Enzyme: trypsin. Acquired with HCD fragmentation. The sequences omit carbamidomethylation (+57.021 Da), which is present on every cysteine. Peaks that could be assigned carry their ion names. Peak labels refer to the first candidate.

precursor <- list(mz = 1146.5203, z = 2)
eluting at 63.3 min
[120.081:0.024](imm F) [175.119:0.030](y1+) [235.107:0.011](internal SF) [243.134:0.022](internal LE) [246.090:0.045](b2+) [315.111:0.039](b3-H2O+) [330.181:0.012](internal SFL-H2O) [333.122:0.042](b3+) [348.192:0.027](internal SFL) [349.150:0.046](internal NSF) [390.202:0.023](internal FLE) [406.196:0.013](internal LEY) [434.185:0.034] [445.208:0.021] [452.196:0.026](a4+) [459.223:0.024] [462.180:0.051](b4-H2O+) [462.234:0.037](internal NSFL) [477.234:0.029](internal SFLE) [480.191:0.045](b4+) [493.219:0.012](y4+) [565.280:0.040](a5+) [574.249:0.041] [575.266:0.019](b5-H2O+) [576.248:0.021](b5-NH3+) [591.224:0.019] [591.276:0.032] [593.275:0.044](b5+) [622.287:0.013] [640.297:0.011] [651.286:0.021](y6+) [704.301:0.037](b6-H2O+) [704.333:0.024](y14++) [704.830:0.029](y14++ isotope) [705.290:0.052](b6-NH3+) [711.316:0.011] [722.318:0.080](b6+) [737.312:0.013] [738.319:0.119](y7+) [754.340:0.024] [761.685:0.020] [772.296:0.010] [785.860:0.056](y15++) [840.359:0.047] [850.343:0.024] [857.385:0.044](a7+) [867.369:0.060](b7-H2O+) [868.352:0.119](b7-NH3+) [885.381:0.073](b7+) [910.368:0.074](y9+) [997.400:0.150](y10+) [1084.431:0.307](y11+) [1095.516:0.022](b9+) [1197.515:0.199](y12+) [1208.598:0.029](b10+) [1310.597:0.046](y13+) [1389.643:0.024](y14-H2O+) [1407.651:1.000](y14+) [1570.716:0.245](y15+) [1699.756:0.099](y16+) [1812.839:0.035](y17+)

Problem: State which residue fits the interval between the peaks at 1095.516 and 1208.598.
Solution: A gap of 113.082 fits leucine or isoleucine (L/I), residue mass 113.084.

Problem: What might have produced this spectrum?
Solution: MNSFLEYPILSSGDSGTCSAR
Conf.: 99%

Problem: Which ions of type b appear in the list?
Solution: b2, b3, b4, b5, b6, b7, b9 and b10.

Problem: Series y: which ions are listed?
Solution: y1, y4, y6, y7, y9, y10, y11, y12, y13, y14, y15, y16 and y17.

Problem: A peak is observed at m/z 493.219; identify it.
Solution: The m/z 493.219 peak is y4+, meaning the last 4 residues (CSAR), charge 1+.

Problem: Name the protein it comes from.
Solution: Homeobox protein Hox-A1 (HOXA1, P49639), residues 6 to 26.